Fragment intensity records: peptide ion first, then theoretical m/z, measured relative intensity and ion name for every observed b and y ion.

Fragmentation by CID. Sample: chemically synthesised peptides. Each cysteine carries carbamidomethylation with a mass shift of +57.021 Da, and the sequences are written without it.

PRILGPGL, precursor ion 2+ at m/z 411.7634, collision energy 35
	132.1019, 6 (y1)
	189.1234, 2 (y2)
	254.1611, 11 (b2)
	269.1790, 1 (b5++)
	286.1761, 41 (y3)
	317.7054, 19 (b6++)
	343.1976, 74 (y4)
	346.2161, 46 (b7++)
	367.2452, 14 (b3)
	456.2816, 9 (y5)
	480.3293, 100 (b4)
	537.3508, 58 (b5)
	569.3657, 8 (y6)
	691.4250, 35 (b7)
	725.4669, 3 (y7)

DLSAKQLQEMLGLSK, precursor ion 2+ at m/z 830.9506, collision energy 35
	234.1448, 2 (y2)
	316.1503, 4 (b3)
	347.2289, 5 (y3)
	387.1874, 4 (b4)
	404.2504, 26 (y4)
	507.2667, 3 (b9++)
	515.2824, 5 (b5)
	517.3344, 17 (y5)
	572.7870, 3 (b10++)
	629.3290, 5 (b11++)
	637.8605, 35 (y11++)
	643.3409, 23 (b6)
	648.3749, 26 (y6)
	657.8397, 8 (b12++)
	673.3790, 27 (y12++)
	714.3818, 3 (b13++)
	716.8951, 60 (y13++)
	756.4250, 17 (b7)
	757.8978, 7 (b14++)
	773.4371, 100 (y14++)
	777.4175, 28 (y7)
	884.4836, 9 (b8)
	905.4761, 37 (y8)
	1013.5262, 11 (b9)
	1018.5601, 63 (y9)
	1144.5667, 12 (b10)
	1146.6188, 85 (y10)
	1257.6508, 18 (b11)
	1274.7137, 22 (y11)
	1314.6722, 9 (b12)
	1345.7509, 6 (y12)
	1427.7562, 19 (b13)
	1432.7828, 4 (y13)
	1514.7883, 5 (b14)

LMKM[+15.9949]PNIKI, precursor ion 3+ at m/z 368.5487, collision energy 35
	245.1318, 6 (b2)
	260.1969, 2 (y2)
	292.6920, 1 (y5++)
	373.2809, 1 (y3)
	422.7246, 2 (b7++)
	430.2571, 100 (y7++)
	486.7721, 1 (b8++)
	487.3239, 3 (y4)
	495.7774, 79 (y8++)
	584.3766, 2 (y5)
	731.4120, 2 (y6)

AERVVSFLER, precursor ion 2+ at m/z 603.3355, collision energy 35
	175.1190, 5 (y1)
	201.0870, 3 (b2)
	304.1616, 3 (y2)
	321.6821, 3 (b6++)
	357.1881, 11 (b3)
	395.2163, 1 (b7++)
	417.2456, 4 (y3)
	425.2451, 1 (y7++)
	456.2565, 9 (b4)
	503.2956, 100 (y8++)
	516.2797, 5 (b9++)
	555.3250, 20 (b5)
	564.3140, 30 (y4)
	567.8170, 2 (y9++)
	642.3569, 3 (b6)
	651.3461, 25 (y5)
	750.4145, 32 (y6)
	789.4254, 12 (b7)
	849.4828, 33 (y7)
	902.5094, 18 (b8)
	1031.5520, 42 (b9)

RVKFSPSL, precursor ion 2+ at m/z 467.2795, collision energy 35
	219.1339, 15 (y2)
	256.1768, 8 (b2)
	309.6897, 3 (b5++)
	316.1867, 81 (y3)
	339.6947, 2 (y6++)
	358.2161, 36 (b6++)
	384.2718, 59 (b3)
	401.7321, 100 (b7++)
	403.2187, 24 (y4)
	531.3401, 36 (b4)
	550.2871, 3 (y5)
	618.3722, 95 (b5)
	678.3821, 5 (y6)
	715.4250, 8 (b6)
	777.4505, 3 (y7)
	802.4570, 17 (b7)

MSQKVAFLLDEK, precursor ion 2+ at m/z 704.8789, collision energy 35
	276.1554, 29 (y2)
	347.1384, 6 (b3)
	391.1823, 18 (y3)
	453.2493, 2 (b8++)
	475.2333, 14 (b4)
	504.2664, 18 (y4)
	531.8134, 5 (y9++)
	574.3018, 40 (b5)
	595.8426, 8 (y10++)
	617.3505, 24 (y5)
	631.8261, 2 (b11++)
	639.3586, 15 (y11++)
	645.3389, 21 (b6)
	764.4189, 37 (y6)
	792.4073, 12 (b7)
	835.4560, 100 (y7)
	905.4913, 15 (b8)
	934.5244, 86 (y8)
	1018.5754, 18 (b9)
	1062.6194, 30 (y9)
	1133.6023, 51 (b10)
	1190.6780, 3 (y10)
	1262.6449, 9 (b11)
	1277.7100, 3 (y11)

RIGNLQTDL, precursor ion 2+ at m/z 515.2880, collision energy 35
	247.1288, 21 (y2)
	270.1924, 5 (b2)
	277.6741, 2 (b5++)
	327.2139, 3 (b3)
	341.7034, 8 (b6++)
	348.1765, 33 (y3)
	392.2272, 11 (b7++)
	441.2568, 62 (b4)
	449.7407, 100 (b8++)
	476.2351, 15 (y4)
	554.3409, 23 (b5)
	589.3192, 6 (y5)
	682.3995, 61 (b6)
	703.3621, 1 (y6)
	760.3835, 3 (y7)
	783.4471, 38 (b7)
	898.4741, 28 (b8)

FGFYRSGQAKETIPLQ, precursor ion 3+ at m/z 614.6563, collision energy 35
	357.2133, 17 (y3)
	470.2973, 2 (y4)
	472.2247, 1 (b8++)
	542.8035, 4 (y10++)
	571.3450, 3 (y5)
	671.3300, 1 (b5)
	686.8359, 4 (b12++)
	743.3779, 100 (b13++)
	745.9017, 1 (y13++)
	791.9042, 3 (b14++)
	819.4359, 2 (y14++)
	847.9467, 3 (y15++)
	848.4463, 87 (b15++)

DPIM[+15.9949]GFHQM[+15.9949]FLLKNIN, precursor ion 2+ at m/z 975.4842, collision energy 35
	326.1711, 3 (b3)
	360.1878, 3 (y3)
	471.7105, 7 (b8++)
	488.2827, 13 (y4)
	545.2283, 1 (b9++)
	568.8102, 1 (y9++)
	601.3668, 12 (y5)
	677.2963, 3 (b6)
	714.4509, 9 (y6)
	731.8465, 4 (b12++)
	739.3846, 7 (y12++)
	795.8940, 15 (b13++)
	812.9023, 3 (y13++)
	852.9155, 36 (b14++)
	861.5193, 42 (y7)
	869.4444, 12 (y14++)
	909.4575, 100 (b15++)
	917.9708, 40 (y15++)
	942.4138, 4 (b8)
	1008.5547, 3 (y8)
	1089.4492, 7 (b9)
	1136.6133, 1 (y9)
	1236.5176, 7 (b10)
	1273.6721, 3 (y10)
	1349.6017, 12 (b11)
	1462.6858, 24 (b12)
	1477.7621, 7 (y12)
	1590.7808, 4 (b13)
	1624.7975, 4 (y13)
	1704.8236, 7 (b14)

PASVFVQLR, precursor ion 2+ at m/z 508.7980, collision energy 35
	169.0972, 21 (b2)
	175.1190, 6 (y1)
	256.1292, 12 (b3)
	258.1686, 3 (y4++)
	288.2030, 9 (y2)
	331.7029, 4 (y5++)
	355.1976, 16 (b4)
	381.2371, 4 (y6++)
	416.2616, 31 (y3)
	460.2716, 6 (y8++)
	502.2660, 20 (b5)
	515.3300, 32 (y4)
	601.3344, 12 (b6)
	662.3984, 100 (y5)
	729.3930, 5 (b7)
	761.4669, 20 (y6)
	842.4771, 4 (b8)
	848.4988, 87 (y7)
	919.5359, 16 (y8)

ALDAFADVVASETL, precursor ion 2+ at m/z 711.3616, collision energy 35
	233.1496, 10 (y2)
	300.1554, 7 (b3)
	362.1922, 13 (y3)
	371.1925, 10 (b4)
	449.2242, 18 (y4)
	518.2609, 25 (b5)
	520.2613, 71 (y5)
	589.2980, 28 (b6)
	619.3297, 97 (y6)
	704.3250, 4 (b7)
	718.3981, 5 (y7)
	803.3934, 91 (b8)
	833.4251, 28 (y8)
	902.4618, 100 (b9)
	904.4622, 35 (y9)
	973.4989, 55 (b10)
	1051.5306, 11 (y10)
	1060.5310, 37 (b11)
	1122.5677, 6 (y11)
	1189.5735, 13 (b12)
	1237.5947, 1 (y12)
	1290.6212, 7 (b13)

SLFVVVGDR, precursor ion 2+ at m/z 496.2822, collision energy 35
	175.1190, 3 (y1)
	201.1234, 27 (b2)
	290.1459, 14 (y2)
	347.1674, 81 (y3)
	348.1918, 43 (b3)
	396.2242, 56 (y7++)
	446.2358, 70 (y4)
	447.2602, 64 (b4)
	452.7662, 3 (y8++)
	545.3042, 78 (y5)
	546.3286, 64 (b5)
	644.3726, 55 (y6)
	645.3970, 73 (b6)
	702.4185, 13 (b7)
	791.4410, 100 (y7)
	817.4454, 2 (b8)